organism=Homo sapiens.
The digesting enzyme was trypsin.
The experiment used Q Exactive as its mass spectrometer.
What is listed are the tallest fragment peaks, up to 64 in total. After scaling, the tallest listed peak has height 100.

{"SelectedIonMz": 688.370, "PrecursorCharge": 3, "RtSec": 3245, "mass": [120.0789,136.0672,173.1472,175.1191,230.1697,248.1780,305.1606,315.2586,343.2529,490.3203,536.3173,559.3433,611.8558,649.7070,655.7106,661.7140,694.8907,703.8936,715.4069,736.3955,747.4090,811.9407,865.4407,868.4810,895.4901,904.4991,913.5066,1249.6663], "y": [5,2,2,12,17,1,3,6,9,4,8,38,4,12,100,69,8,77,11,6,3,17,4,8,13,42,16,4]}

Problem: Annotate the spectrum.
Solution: 120.08 is imm F, 175.12 is y1, 230.17 is whole tag, 305.16 is y2-NH3, 315.26 is a1, 343.25 is b1, 490.32 is b2, 536.32 is y4, 559.34 is b3-H3PO4, 611.86 is y8^2+, 655.71 is p-H3PO4^3+, 694.89 is y10-H2O^2+, 703.89 is y10^2+, 715.41 is b9-H3PO4^2+, 736.40 is y6, 865.44 is y7

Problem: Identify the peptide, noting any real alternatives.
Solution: [TMT6plex]-LFS[Phospho]PSK[TMT6plex]EAELTFR 99%